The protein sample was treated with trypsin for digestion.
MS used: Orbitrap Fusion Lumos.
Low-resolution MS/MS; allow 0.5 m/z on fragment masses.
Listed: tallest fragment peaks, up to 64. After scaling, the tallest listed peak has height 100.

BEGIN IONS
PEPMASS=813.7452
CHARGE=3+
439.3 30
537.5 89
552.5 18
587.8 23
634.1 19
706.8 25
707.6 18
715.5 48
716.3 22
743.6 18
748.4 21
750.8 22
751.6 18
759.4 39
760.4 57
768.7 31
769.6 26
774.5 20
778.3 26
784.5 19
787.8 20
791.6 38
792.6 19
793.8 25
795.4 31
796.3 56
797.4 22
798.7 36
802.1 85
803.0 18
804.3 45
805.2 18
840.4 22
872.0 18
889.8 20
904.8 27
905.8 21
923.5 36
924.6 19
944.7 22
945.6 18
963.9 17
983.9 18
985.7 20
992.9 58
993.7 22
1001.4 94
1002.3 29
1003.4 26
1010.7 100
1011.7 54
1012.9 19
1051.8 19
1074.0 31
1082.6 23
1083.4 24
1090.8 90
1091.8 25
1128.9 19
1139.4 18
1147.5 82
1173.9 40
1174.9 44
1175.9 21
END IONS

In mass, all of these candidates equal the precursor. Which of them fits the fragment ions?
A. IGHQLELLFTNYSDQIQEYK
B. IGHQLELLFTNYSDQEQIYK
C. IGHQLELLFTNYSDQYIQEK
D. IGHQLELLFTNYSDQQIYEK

D

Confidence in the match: 99%
Assignments: 1010.7 = y8, 1001.4 = b17²⁺, 1147.5 = b19²⁺, 1011.7 = y8 iso1, 715.5 = b12²⁺, 1173.9 = y9, 759.4 = b13²⁺, 791.6 = b7, 923.5 = y7, 768.7 = y12²⁺, 439.3 = y3, 904.8 = b8, 944.7 = b16²⁺, 774.5 = b7-NH3, 792.6 = b7 iso1, 634.1 = b11²⁺, 1051.8 = b9, 924.6 = y7 iso1, 552.5 = y4